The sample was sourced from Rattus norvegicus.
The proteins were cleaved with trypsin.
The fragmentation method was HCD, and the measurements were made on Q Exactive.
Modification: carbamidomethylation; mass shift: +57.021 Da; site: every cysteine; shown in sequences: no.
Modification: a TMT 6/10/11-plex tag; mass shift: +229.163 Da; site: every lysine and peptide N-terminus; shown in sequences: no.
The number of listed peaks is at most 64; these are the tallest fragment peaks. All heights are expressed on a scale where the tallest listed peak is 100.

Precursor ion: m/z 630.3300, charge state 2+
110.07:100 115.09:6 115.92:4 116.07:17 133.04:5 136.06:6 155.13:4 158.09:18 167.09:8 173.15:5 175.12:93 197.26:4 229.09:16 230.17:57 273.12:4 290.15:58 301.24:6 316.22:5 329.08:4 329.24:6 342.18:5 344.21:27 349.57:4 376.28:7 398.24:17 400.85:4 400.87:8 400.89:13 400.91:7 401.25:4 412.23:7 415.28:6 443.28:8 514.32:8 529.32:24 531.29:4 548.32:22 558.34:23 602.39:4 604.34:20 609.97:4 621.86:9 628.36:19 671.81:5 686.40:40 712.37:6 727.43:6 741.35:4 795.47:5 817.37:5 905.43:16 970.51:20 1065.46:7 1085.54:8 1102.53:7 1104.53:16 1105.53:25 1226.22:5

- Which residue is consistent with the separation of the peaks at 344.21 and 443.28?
  The spacing of 99.07 matches valine (V), whose residue mass is 99.07.

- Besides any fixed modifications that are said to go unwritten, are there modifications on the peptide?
  None to report.

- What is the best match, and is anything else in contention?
  1) NVAGGVQDDR (confidence 0.99)

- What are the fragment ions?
  - y(1)-NH3, 158.09
- y(1), 175.12
- intact tag, 230.17
- y(2)-NH3, 273.12
- y(2), 290.15
- a(1), 316.22
- internal GGVQ, 342.18
- b(1), 344.21
- a(2), 415.28
- b(2), 443.28
- b(3), 514.32
- b(5), 628.36
- b(6), 727.43
- y(8), 817.37
- b(8), 970.51
- b(9), 1085.54

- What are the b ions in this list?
  b1, b2, b3, b5, b6, b8 and b9.

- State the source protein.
  Mitochondrial Rho GTPase 2 (Rhot2, Q7TSA0), residues 236 to 245.